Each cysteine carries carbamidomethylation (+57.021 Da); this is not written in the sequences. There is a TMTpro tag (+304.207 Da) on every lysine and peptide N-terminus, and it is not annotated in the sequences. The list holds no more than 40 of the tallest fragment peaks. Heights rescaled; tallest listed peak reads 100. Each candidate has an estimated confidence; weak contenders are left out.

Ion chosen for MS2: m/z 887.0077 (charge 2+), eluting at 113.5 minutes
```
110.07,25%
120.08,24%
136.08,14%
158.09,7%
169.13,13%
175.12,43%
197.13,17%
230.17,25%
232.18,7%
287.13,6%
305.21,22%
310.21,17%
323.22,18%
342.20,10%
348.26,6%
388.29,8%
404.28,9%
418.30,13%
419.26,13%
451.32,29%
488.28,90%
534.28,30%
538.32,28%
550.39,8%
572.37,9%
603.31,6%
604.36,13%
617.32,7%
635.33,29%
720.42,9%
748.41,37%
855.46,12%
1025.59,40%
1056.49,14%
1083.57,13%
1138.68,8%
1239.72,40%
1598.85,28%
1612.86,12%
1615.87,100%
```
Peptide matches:
- NDTIPVLLDIAER (0.99)
Modified residues: only the fixed ones | Chemical formula: C72[13C]7H134N18[15N]2O25 | Calculated monoisotopic mass: 1772.0005 Da | Precursor mass error: +0.2 ppm | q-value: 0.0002 | Source protein: Transient receptor potential cation channel subfamily V member 4 (Trpv4, Q9EPK8) | Location: 207-219 | Protein's organism: Mus musculus | Neutral mass: 1772.001 Da
Explained peaks: y1-NH3 = 158.09, int. PV-CO = 169.13, y1 = 175.12, int. PV = 197.13, y2-NH3 = 287.13, tag ion = 305.21, int. IPV = 310.21, int. LLD = 342.20, b1 = 419.26, y4 = 488.28, b2 = 534.28, int. PVLLD = 538.32, y5 = 603.31, b3-H2O = 617.32, b3 = 635.33, a4 = 720.42, b4 = 748.41, y9 = 1025.59, y10 = 1138.68, y11 = 1239.72

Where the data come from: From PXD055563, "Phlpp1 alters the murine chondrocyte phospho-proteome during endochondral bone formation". The sample originates from Mus musculus. Sample conditions: material: chondrocytes; extract: total protein (unenriched); fraction: 01. The proteins were cleaved with trypsin. The data come from Orbitrap Fusion Lumos.